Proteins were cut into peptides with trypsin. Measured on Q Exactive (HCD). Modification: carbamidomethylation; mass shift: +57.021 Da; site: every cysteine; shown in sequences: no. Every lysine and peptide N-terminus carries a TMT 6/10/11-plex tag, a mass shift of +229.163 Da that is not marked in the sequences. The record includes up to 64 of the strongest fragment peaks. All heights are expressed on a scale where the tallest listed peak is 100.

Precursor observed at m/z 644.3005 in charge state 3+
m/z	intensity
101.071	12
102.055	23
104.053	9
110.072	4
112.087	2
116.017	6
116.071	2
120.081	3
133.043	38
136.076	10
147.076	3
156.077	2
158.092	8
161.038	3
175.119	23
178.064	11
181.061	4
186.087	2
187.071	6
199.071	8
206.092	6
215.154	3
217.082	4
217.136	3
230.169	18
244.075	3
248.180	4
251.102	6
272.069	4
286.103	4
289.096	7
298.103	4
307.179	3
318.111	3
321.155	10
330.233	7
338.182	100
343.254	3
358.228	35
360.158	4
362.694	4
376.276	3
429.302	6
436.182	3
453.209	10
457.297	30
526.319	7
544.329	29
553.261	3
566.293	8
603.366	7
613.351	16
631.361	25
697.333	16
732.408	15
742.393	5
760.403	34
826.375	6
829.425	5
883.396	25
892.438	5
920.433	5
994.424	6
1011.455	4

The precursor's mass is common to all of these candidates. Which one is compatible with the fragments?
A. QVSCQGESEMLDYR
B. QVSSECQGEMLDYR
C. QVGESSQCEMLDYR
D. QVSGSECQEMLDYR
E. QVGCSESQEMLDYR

B, which is QVSSECQGEMLDYR. b and y ions matched: 9 for A, 14 for B, 8 for C, 9 for D and 8 for E.

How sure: secure
Identified fragments: {"y(1)": 175.119, "y(2)": 338.182, "y(3)": 453.209, "y(4)": 566.293, "y(5)": 697.333, "y(6)": 826.375, "y(7)": 883.396, "y(8)": 1011.455, "b(1)": 358.228, "b(2)": 457.297, "b(3)": 544.329, "b(4)": 631.361, "b(5)": 760.403, "b(6)": 920.433, "y(1)-NH3": 158.092, "y(2)-NH3": 321.155, "y(3)-NH3": 436.182, "y(8)-NH3": 994.424, "b(3)-H2O": 526.319, "b(4)-H2O": 613.351, "b(5)-H2O": 742.393, "a(1)": 330.233, "a(2)": 429.302, "a(4)": 603.366, "a(5)": 732.408, "a(6)": 892.438, "int QG": 186.087, "int GE": 187.071, "int SE-H2O": 199.071, "int SE": 217.082, "int CQ": 289.096, "int GEM": 318.111, "int MLD": 360.158, "imm. Q": 101.071, "imm. E": 102.055, "imm. M": 104.053, "imm. R-NH3": 112.087, "imm. C(cam)": 133.043, "imm. Y": 136.076, "intact tag": 230.169}